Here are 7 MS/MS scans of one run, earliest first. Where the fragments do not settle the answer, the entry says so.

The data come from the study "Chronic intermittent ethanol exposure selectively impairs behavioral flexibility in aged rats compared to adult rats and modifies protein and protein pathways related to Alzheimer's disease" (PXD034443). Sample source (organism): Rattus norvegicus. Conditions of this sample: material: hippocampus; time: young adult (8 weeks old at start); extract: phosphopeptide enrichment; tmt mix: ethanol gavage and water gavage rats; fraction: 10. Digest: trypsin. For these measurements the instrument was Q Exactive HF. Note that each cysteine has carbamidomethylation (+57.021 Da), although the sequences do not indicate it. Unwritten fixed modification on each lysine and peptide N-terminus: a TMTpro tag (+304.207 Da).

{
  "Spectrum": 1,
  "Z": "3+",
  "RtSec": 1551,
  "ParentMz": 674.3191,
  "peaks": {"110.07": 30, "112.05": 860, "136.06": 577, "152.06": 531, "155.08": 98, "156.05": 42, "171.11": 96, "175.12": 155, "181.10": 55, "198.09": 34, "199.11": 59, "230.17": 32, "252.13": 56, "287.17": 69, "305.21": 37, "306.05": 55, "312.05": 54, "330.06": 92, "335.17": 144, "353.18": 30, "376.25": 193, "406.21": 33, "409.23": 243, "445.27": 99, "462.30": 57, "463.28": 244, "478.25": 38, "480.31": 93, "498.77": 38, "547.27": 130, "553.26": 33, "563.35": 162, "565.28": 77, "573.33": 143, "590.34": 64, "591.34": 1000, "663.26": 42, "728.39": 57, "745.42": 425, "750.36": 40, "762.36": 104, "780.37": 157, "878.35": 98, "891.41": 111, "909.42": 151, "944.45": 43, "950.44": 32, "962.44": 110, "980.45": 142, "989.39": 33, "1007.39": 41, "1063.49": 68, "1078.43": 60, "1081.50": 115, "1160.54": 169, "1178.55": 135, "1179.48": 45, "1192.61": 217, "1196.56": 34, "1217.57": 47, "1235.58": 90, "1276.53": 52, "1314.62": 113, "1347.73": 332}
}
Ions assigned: {"immonium H": 110.07, "internal PG": 155.08, "internal PT-CO": 171.11, "y1": 175.12, "internal PT-H2O": 181.10, "internal PT": 199.11, "internal PGP": 252.13, "tag ion": 305.21, "internal PGPT": 353.18, "b1": 376.25, "y3": 409.23, "b2-H2O": 445.27, "b2": 463.28, "y4-H3PO4": 478.25, "internal PGPTAE": 553.26, "a3": 563.35, "y5-H3PO4": 565.28, "b3-H2O": 573.33, "b3": 591.34, "y5": 663.26, "b5-NH3": 728.39, "b5": 745.42, "y7-H3PO4": 780.37, "y7": 878.35, "y8-H3PO4": 909.42, "y9-H3PO4": 980.45, "y8-H2O": 989.39, "y8": 1007.39, "y9": 1078.43, "y10-H3PO4": 1081.50, "y11-H3PO4": 1178.55, "y10": 1179.48, "y12-H3PO4": 1235.58, "y11": 1276.53}
Call: ASQPGPTAESQSS(+79.97)PHR
Est. probability: 95%
Also possible: ASQPGPTAESQS(+79.97)SPHR (5%)
The doubt is over which residue is modified.
Chemical formula: C74[13C]7H131N24[15N]2O32P
Protein's organism: Rattus norvegicus
Residues whose order the peaks leave open: P4-G5, S10-Q11, S12-S13, P14-H15

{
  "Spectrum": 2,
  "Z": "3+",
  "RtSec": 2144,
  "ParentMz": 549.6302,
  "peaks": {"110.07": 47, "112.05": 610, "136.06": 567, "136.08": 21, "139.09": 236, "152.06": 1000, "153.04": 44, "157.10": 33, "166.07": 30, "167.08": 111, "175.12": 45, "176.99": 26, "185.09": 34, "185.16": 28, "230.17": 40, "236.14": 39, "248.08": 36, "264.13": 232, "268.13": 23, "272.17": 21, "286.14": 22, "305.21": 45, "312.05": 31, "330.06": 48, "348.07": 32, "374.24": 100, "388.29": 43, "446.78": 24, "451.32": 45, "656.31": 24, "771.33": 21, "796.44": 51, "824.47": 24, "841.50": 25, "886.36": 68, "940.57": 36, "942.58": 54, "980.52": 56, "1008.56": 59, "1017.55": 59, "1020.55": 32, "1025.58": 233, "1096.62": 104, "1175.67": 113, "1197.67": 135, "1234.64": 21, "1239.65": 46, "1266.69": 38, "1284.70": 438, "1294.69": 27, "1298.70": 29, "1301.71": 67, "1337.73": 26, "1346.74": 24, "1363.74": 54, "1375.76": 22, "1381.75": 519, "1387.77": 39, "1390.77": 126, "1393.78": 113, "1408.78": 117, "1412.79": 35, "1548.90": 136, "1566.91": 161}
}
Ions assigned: {"y1": 175.12, "y2": 272.17, "tag ion": 305.21, "y5(2+)": 446.78, "y8": 1175.67}
Call: S(+79.97)PGETSKPR
Est. probability: 90%
Chemical formula: C55[13C]14H118N15[15N]4O24P
Protein's organism: Rattus norvegicus
Residues whose order the peaks leave open: P2-E4, T5-K7

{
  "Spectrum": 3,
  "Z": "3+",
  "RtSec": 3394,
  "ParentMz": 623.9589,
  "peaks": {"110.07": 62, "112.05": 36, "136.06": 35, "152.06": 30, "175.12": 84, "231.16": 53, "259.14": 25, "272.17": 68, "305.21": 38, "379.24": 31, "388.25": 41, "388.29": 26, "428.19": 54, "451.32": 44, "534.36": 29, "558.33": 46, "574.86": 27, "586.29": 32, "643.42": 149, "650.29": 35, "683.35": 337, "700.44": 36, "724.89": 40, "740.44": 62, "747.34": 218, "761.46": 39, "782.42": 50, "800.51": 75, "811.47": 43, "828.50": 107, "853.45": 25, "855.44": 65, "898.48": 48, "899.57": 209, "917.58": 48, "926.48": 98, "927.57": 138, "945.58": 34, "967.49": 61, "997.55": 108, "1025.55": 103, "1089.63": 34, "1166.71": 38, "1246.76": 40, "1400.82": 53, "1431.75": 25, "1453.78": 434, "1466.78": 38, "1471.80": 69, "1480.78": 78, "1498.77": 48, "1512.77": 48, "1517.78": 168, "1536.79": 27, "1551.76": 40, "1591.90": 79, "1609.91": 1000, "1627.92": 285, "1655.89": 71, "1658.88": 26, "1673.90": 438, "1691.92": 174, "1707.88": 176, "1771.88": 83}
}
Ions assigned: {"y1": 175.12, "b1(2+)": 231.16, "y2-NH3": 259.14, "tag ion": 305.21, "b5-H3PO4(2+)": 379.24, "b3-H3PO4": 643.42, "y6-H3PO4": 650.29, "b4-H3PO4": 700.44, "y7-H3PO4": 747.34, "b6-H3PO4": 828.50, "b5": 855.44, "a6": 898.48, "b6": 926.48, "b7-H3PO4": 927.57, "a7": 997.55, "b7": 1025.55}
Call: RLS(+79.97)GGAVPS(+79.97)ASM(+15.99)TR
Est. probability: 70%
Also possible: RLS(+79.97)GGAVPSAS(+79.97)M(+15.99)TR (30%)
The doubt is over which residue is modified.
Protein's organism: Rattus norvegicus

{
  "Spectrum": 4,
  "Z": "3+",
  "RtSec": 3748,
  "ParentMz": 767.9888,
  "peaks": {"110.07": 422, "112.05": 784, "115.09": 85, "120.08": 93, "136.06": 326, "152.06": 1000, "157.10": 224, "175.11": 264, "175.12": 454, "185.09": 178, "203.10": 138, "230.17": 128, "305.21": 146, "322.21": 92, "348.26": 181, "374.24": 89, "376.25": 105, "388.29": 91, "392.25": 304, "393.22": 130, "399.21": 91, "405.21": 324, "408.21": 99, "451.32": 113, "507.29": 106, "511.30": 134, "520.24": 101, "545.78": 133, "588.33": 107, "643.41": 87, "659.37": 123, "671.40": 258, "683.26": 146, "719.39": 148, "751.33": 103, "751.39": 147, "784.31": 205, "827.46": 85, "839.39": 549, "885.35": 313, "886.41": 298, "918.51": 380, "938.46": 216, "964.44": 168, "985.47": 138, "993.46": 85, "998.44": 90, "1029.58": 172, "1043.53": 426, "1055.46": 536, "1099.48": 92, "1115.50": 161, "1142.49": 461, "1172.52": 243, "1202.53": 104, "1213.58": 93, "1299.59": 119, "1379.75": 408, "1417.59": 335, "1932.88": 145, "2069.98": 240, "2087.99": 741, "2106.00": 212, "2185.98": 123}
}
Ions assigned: {"immonium H": 110.07, "y1": 175.12, "tag ion": 305.21, "b1": 392.25, "b4-H3PO4": 671.40, "y5": 683.26, "y6": 784.31, "y7": 885.35, "y8": 998.44, "y9": 1055.46, "y10": 1142.49, "b10": 1417.59}
Call: SPS(+79.97)LSS(+79.97)HSGLTTTCCSR
Est. probability: 40%
Also possible: SPS(+79.97)LS(+79.97)SHSGLTTTCCSR (30%); SPSLS(+79.97)S(+79.97)HSGLTTTCCSR (25%)
The doubt is over which residue is modified.
Protein's organism: Rattus norvegicus

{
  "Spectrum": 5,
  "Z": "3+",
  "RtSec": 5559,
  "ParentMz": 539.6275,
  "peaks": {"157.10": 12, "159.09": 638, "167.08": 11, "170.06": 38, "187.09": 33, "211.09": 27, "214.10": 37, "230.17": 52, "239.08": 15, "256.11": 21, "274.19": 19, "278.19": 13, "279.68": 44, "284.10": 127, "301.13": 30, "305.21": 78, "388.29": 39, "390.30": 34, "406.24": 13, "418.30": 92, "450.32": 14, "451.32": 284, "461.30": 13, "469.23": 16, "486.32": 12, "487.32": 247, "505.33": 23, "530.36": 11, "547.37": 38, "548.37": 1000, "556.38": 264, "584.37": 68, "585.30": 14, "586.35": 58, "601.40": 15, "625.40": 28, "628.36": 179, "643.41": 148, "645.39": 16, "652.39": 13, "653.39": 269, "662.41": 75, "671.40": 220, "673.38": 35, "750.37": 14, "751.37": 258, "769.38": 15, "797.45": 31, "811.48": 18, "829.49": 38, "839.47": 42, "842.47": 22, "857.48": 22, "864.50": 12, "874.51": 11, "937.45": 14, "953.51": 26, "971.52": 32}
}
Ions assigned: {"immonium W": 159.09, "internal WN": 301.13, "tag ion": 305.21, "a1": 390.30, "b1": 418.30, "y1": 451.32, "b2-H3PO4": 487.32, "y2-H2O": 530.36, "y2": 548.37, "b3-H3PO4": 584.37, "b2": 585.30, "y3-NH3": 645.39, "y3": 662.41, "b4-H3PO4": 671.40, "b4-H2O": 751.37, "b4": 769.38, "b5-H3PO4": 857.48, "b5-H2O": 937.45, "b6-H3PO4": 971.52}
Call: LS(+79.97)PSWNPK
Est. probability: 99%
Chemical formula: C59[13C]14H116N13[15N]4O21P
Residues whose order the peaks leave open: P3-S4

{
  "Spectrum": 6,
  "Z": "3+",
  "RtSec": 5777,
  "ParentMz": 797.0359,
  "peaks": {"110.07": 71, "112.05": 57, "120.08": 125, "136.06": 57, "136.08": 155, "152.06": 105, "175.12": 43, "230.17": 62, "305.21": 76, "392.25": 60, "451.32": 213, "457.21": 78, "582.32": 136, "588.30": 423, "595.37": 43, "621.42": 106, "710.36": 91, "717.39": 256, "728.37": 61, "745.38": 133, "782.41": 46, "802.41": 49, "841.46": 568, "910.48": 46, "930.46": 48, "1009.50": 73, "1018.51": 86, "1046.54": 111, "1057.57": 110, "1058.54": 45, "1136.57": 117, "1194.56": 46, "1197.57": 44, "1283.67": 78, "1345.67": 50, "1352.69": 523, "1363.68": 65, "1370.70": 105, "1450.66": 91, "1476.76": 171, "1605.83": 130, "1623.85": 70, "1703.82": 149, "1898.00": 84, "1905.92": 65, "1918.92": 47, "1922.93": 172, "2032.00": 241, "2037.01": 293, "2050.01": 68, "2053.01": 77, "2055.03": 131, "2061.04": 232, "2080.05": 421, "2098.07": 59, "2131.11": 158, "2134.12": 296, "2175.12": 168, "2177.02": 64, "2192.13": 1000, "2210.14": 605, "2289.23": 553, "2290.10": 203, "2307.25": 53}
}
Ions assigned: {"immonium F": 120.08, "tag ion": 305.21, "b1": 392.25, "internal PPFD": 457.21, "y5": 588.30, "internal PRPPFD": 710.36, "b5-H3PO4": 717.39, "y7": 841.46, "y8-H3PO4": 910.48, "b8-H3PO4": 1057.57, "y10-H3PO4": 1136.57, "b10-H3PO4": 1283.67, "b11-H3PO4": 1450.66, "y13-H3PO4": 1476.76, "b13-H3PO4": 1703.82}
Call: SGQAS(+79.97)PSRPES(+79.97)PRPPFDL
Est. probability: 85%
Chemical formula: C91[13C]7H156N26[15N]2O37P2
Protein's organism: Rattus norvegicus
Residues whose order the peaks leave open: G2-S11, P12-R13, P14-L18

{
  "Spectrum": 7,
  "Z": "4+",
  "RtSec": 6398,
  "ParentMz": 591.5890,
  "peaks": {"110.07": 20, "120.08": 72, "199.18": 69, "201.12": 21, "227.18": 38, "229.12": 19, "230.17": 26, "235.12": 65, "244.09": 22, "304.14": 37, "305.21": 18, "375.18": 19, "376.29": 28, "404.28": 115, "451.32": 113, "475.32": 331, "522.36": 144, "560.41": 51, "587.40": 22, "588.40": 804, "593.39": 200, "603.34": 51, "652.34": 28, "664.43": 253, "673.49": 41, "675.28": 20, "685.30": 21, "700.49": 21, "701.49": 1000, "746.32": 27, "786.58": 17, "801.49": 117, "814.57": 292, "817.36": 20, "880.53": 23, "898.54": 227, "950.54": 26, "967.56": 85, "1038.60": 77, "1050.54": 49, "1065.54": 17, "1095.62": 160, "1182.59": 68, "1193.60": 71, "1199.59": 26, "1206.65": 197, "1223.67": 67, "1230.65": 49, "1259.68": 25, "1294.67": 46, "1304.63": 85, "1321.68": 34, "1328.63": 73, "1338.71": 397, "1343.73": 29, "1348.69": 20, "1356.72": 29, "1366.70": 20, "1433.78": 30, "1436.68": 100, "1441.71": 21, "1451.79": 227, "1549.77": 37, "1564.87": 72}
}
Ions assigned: {"immonium H": 110.07, "internal LL-CO": 199.18, "internal LD-CO": 201.12, "internal LL": 227.18, "internal LD": 229.12, "internal PH": 235.12, "internal DQ": 244.09, "tag ion": 305.21, "a1": 376.29, "b1": 404.28, "y1": 451.32, "b2": 475.32, "y2": 522.36, "a3": 560.41, "b3": 588.40, "y3": 593.39, "y4": 664.43, "a4": 673.49, "b4": 701.49, "a5": 786.58, "y5": 801.49, "b5": 814.57, "y6": 898.54, "y7-H3PO4": 967.56, "y8-H3PO4": 1038.60, "y7": 1065.54, "y9-H3PO4": 1095.62, "y9": 1193.60, "y10-H3PO4": 1223.67, "y10-NH3": 1304.63, "y11-H3PO4": 1338.71, "y11": 1436.68, "y12-H3PO4": 1451.79, "y12": 1549.77, "y13-H3PO4": 1564.87}
Call: VALLLLDQGAS(+79.97)PHAAAK
Est. probability: 99%
Chemical formula: C91[13C]14H178N23[15N]4O31P
Residues whose order the peaks leave open: D7-Q8, G9-A10